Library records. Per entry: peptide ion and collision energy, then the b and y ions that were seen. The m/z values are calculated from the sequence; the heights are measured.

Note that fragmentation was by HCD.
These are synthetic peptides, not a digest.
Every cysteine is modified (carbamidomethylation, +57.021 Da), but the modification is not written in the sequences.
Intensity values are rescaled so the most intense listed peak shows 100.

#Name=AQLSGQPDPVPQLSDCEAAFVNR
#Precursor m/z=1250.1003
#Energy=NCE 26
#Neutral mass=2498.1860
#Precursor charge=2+
Ion m/z	Intensity (%)	Ion
175.119	6	y1
200.103	23	b2
289.162	21	y2
313.187	21	b3
388.230	18	y3
400.219	9	b4
457.241	5	b5
535.299	23	y4
585.299	68	b6
606.336	15	y5
677.373	12	y6
682.352	3	b7
753.854	4	y13^2+
797.379	20	b8
957.954	22	y17^2+
966.446	11	y8
993.500	47	b10
1021.984	5	y18^2+
1081.473	4	y9
1168.505	22	y10
1281.589	12	y11
1506.701	100	y13
1702.822	19	y15
1914.901	19	y17
$$$$

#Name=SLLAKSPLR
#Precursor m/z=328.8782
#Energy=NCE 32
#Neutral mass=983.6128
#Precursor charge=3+
Ion m/z	Intensity (%)	Ion
175.119	79	y1
193.132	7	y3^2+
201.123	17	b2
288.203	23	y2
300.689	10	b6^2+
300.695	10	y5^2+
385.256	56	y3
472.288	100	y4
600.372	44	b6
600.383	44	y5
671.420	43	y6
$$$$

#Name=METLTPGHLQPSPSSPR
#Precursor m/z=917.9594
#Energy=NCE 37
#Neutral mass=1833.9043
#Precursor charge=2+
Ion m/z	Intensity (%)	Ion
261.090	27	b2
362.138	35	b3
543.289	8	y5
630.321	23	y6
630.328	23	y12^2+
727.373	75	y7
855.432	27	y8
968.516	25	y9
1162.596	17	y11
1259.649	100	y12
1360.697	20	y13
$$$$

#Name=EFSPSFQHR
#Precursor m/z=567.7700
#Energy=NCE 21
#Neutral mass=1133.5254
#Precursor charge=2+
Ion m/z	Intensity (%)	Ion
175.119	8	y1
277.118	24	b2
312.178	9	y2
364.150	22	b3
386.198	73	y6^2+
429.714	100	y7^2+
440.236	9	y3
503.249	13	y8^2+
587.305	7	y4
674.337	10	y5
695.304	1	b6
771.390	88	y6
823.362	2	b7
858.422	49	y7
960.421	3	b8
$$$$

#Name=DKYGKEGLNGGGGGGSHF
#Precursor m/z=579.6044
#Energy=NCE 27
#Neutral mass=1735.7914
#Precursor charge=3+
Ion m/z	Intensity (%)	Ion
166.086	5	y1
244.129	23	b2
281.124	1	y6^2+
303.145	6	y2
309.635	2	y7^2+
338.146	1	y8^2+
361.179	1	b6^2+
366.657	1	y9^2+
390.177	3	y3
407.193	12	b3
423.678	2	y10^2+
446.232	3	b8^2+
447.199	3	y4
464.214	3	b4
480.220	2	y11^2+
503.254	6	b9^2+
504.220	4	y5
531.764	2	b10^2+
560.275	2	b11^2+
561.242	9	y6
592.309	1	b5
618.263	13	y7
637.300	5	y14^2+
665.810	43	y15^2+
674.318	3	b15^2+
675.284	14	y8
717.834	6	b16^2+
732.306	27	y9
747.342	100	y16^2+
786.363	1	b17^2+
846.349	9	y10
891.457	6	b8
1005.500	1	b9
1016.454	3	y12
1145.497	2	y13
$$$$

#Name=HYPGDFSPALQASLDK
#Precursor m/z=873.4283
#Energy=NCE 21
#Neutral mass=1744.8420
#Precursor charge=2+
Ion m/z	Intensity (%)	Ion
147.113	1	y1
262.140	1	y2
301.130	100	b2
375.224	1	y3
455.204	1	b4
462.256	2	y4
533.293	1	y5
570.231	6	b5
607.285	1	b11^2+
642.804	1	b12^2+
661.352	2	y6
717.299	2	b6
723.367	10	y14^2+
774.436	1	y7
800.376	1	b15^2+
804.331	3	b7
804.899	20	y15^2+
942.525	3	y9
972.421	1	b9
1029.557	2	y10
1085.505	1	b10
1176.626	6	y11
1213.564	1	b11
1284.601	1	b12
1291.653	1	y12
1348.674	1	y13
1371.633	1	b13
1445.727	83	y14
1484.717	1	b14
1599.744	2	b15
1608.790	1	y15
$$$$

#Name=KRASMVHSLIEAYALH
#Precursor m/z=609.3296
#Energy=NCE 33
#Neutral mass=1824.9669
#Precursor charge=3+
Ion m/z	Intensity (%)	Ion
156.077	100	y1
252.134	1	y4^2+
269.161	13	y2
285.203	1	b2
337.194	1	b6^2+
340.198	6	y3
405.724	19	b7^2+
449.240	24	b8^2+
503.261	3	y4
505.782	13	b9^2+
562.324	8	b10^2+
574.298	6	y5
574.313	6	b5
577.304	2	y10^2+
626.838	12	y11^2+
626.845	12	b11^2+
662.364	17	b12^2+
673.381	11	b6
703.341	4	y6
743.895	4	b13^2+
779.414	5	b14^2+
810.440	3	b7
816.425	4	y7
835.956	1	b15^2+
849.443	1	y15^2+
897.472	1	b8
929.509	1	y8
1010.556	1	b9
1016.541	3	y9
$$$$

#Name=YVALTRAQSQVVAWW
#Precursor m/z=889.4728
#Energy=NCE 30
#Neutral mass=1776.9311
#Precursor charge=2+
Ion m/z	Intensity (%)	Ion
205.097	17	y1
263.139	24	b2
334.176	15	b3
391.176	60	y2
447.260	3	b4
452.256	2	b8^2+
462.214	6	y3
495.772	2	b9^2+
548.308	2	b5
559.801	37	b10^2+
561.282	3	y4
609.336	49	b11^2+
658.870	9	b12^2+
660.350	1	y5
694.388	4	b13^2+
704.409	7	b6
775.446	5	b7
787.428	15	b14^2+
903.505	18	b8
990.537	6	b9
1118.595	24	b10
1217.664	33	b11
1230.638	2	y10
1316.732	49	b12
1331.686	4	y11
1387.769	100	b13
1444.770	2	y12
1515.807	3	y13
1573.849	4	b14
$$$$